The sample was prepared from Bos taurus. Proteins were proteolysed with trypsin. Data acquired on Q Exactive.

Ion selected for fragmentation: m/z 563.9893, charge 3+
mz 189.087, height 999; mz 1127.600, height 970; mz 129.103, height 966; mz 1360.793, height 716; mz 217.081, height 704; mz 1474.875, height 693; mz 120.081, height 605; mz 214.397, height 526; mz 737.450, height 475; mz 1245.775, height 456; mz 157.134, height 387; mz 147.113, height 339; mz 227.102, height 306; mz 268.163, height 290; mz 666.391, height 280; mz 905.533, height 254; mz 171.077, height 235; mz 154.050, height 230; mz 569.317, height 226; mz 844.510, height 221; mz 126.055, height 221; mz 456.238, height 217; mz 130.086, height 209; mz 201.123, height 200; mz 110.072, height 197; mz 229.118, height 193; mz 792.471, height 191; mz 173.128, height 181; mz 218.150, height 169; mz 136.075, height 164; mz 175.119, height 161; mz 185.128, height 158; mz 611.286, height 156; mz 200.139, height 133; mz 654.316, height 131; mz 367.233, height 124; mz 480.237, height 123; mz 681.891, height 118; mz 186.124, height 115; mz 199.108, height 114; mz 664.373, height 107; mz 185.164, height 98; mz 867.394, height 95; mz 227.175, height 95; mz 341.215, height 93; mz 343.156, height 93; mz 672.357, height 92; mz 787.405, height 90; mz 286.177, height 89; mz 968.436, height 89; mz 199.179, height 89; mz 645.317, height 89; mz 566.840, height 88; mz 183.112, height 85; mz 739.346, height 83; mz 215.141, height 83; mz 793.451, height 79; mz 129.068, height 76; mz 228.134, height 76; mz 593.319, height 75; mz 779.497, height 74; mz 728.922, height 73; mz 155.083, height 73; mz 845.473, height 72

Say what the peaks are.
  147.113 y1 +K
  664.373 y5
  792.471 y6 +K
  566.840 y9^2+ +NLI
  1245.775 y10 +L
  1360.793 y11 +D
  737.450 y12^2+ +I
  217.081 b2 +SE
  129.103 y1-H2O
  130.086 y1-NH3
  728.922 y12-NH3^2+
  793.451 y13-NH3^2+
  654.316 b6-H2O
  189.087 a2
  341.215 internal-LNL
  120.081 immonium F

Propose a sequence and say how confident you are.
SEIDLNLIKNQFKK
Posterior probability: 0.99

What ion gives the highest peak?
The peak at m/z 189.087 is assigned to a2, which represents the first 2 residues (SE), charge 1+, minus CO.

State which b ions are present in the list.
b2.

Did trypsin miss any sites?
2 found, after K9 and K13.